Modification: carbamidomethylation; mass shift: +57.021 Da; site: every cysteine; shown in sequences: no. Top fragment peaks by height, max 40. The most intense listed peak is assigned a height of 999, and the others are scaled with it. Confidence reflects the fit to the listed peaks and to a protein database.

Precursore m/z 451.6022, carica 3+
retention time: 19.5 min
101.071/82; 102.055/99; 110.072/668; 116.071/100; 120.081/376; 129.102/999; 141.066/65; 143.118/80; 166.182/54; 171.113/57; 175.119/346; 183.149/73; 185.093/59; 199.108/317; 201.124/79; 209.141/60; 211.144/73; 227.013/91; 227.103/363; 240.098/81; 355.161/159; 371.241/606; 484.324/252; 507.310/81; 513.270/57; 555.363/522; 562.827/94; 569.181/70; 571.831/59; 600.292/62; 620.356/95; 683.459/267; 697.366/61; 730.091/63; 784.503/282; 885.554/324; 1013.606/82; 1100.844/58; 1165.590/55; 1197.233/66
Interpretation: LPEQTTKALPVR (very strong, 99%)
Modified residues: none | Elemental formula: C60H105N17O18 | Theoretical neutral mass: 1351.7823 Da | Intensity explained: 56% | Protein match: Kinase D-interacting substrate of 220 kDa (KIDINS220, Q9ULH0) | Position in protein: 585-596 | Order not fixed by the main ion series: P10-V11
Peak annotations: 175.119 -> y1; 371.241 -> y3; 484.324 -> y4; 555.363 -> y5; 683.459 -> y6; 784.503 -> y7; 885.554 -> y8; 1013.606 -> y9; 507.310 -> y9²⁺; 571.831 -> y10²⁺; 620.356 -> y11²⁺; 211.144 -> b2; 562.827 -> y10-H2O²⁺; 183.149 -> a2; 199.108 -> internal PE-CO; 227.103 -> internal PE; 355.161 -> internal PEQ; 101.071 -> Imm-Q; 102.055 -> Imm-E

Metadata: The sample was taken from Homo sapiens. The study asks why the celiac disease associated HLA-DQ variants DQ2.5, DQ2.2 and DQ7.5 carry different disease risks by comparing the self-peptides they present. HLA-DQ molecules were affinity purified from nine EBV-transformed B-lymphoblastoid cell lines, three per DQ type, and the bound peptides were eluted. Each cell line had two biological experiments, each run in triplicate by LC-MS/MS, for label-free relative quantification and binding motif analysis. Experimental condition: strain: EBV-transformed B-lymphoblastoid cell line; material: cells; medium: RPMI with 10% fetal calf serum; extract: HLA-DQ bound peptides, anti-DQ affinity purification and acid elution; method: nano-LC C18, Q Exactive data-dependent acquisition, positive mode. Precursors were fragmented using HCD.